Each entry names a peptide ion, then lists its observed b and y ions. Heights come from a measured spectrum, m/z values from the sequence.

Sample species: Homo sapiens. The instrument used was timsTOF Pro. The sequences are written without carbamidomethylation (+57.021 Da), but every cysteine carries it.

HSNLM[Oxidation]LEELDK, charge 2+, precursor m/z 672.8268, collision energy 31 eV
[339.14, 80] [b3]
[375.22, 45] [y3]
[452.23, 50] [b4]
[504.27, 62] [y4]
[599.26, 52] [b5]
[633.31, 31] [y5]
[712.34, 50] [b6]
[746.39, 37] [y6]
[841.39, 40] [b7]
[893.43, 44] [y7]
[970.43, 36] [b8]
[1120.56, 22] [y9]
[1198.54, 100] [b10]
[1207.59, 37] [y10]

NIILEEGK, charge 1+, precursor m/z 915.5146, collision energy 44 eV
[228.13, 55] [b2]
[333.18, 41] [y3]
[341.22, 44] [b3]
[454.30, 37] [b4]
[462.22, 46] [y4]
[575.30, 24] [y5]
[583.34, 100] [b5]
[688.39, 58] [y6]
[712.39, 35] [b6]
[769.41, 51] [b7]
[801.47, 25] [y7]

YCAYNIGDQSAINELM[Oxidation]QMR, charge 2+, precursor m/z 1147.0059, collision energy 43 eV
[306.16, 73] [y2]
[324.10, 100] [b2]
[395.14, 55] [b3]
[434.22, 62] [y3]
[558.20, 69] [b4]
[581.25, 26] [y4]
[672.24, 86] [b5]
[694.34, 50] [y5]
[785.33, 24] [b6]
[823.38, 56] [y6]
[842.35, 35] [b7]
[937.42, 37] [y7]
[957.38, 49] [b8]
[1050.51, 69] [y8]
[1085.44, 6] [b9]
[1121.54, 31] [y9]
[1208.58, 56] [y10]
[1336.63, 15] [y11]
[1356.59, 6] [b12]
[1599.67, 6] [b14]

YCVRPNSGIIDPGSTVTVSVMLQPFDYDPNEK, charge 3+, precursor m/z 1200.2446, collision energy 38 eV
[487.25, 82] [y4]
[602.28, 72] [y5]
[841.89, 74] [y14++]
[858.92, 44] [b16++]
[880.37, 43] [y7]
[891.42, 63] [y15++]
[958.98, 49] [b18++]
[1052.03, 100] [b20++]
[1117.55, 46] [b21++]
[1124.49, 34] [y9]
[1174.09, 89] [b22++]
[1238.12, 44] [b23++]
[1252.55, 25] [y10]
[1276.61, 15] [y23++]
[1365.63, 9] [y11]